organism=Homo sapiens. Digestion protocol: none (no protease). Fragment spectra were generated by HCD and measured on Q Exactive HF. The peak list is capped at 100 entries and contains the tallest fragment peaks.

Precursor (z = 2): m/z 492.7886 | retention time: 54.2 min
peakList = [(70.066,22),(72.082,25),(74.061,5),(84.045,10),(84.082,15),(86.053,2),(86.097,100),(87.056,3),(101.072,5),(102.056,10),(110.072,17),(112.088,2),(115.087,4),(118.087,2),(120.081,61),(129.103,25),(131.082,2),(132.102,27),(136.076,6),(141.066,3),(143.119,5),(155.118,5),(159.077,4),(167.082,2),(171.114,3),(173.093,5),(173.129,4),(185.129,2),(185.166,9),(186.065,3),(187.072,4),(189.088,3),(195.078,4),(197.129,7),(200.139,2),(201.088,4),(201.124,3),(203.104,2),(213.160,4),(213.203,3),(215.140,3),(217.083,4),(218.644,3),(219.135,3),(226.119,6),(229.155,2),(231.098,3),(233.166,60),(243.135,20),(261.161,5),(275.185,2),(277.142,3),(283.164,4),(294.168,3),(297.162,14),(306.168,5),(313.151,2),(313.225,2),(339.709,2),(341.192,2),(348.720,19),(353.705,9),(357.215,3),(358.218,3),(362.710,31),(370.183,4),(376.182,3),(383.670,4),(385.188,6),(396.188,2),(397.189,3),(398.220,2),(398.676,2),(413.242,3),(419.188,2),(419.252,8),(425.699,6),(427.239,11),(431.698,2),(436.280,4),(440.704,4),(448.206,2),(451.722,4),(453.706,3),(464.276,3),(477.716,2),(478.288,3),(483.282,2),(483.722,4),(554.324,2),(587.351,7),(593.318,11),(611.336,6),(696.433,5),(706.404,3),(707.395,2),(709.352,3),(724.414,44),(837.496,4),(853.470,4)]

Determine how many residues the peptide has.
8 residues in total.

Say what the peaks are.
{"84.045": "Imm-E-H2O", "86.097": "Imm-L/I", "102.056": "Imm-E", "110.072": "Imm-H", "112.088": "Imm-R-NH3", "120.081": "Imm-F", "132.102": "y(1)", "143.119": "GI-CO internal", "171.114": "GI internal", "233.166": "a(2)", "243.135": "y(2)-H2O", "261.161": "b(2)", "294.168": "HR internal", "398.220": "b(3)", "413.242": "y(4)-H2O", "419.252": "y(7)++", "427.239": "b(7)++", "464.276": "IHRG internal", "554.324": "b(4)", "587.351": "y(5)", "707.395": "b(6)-NH3", "837.496": "y(7)", "853.470": "b(7)"}

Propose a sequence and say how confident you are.
FIHRGIEL
Match probability: 0.99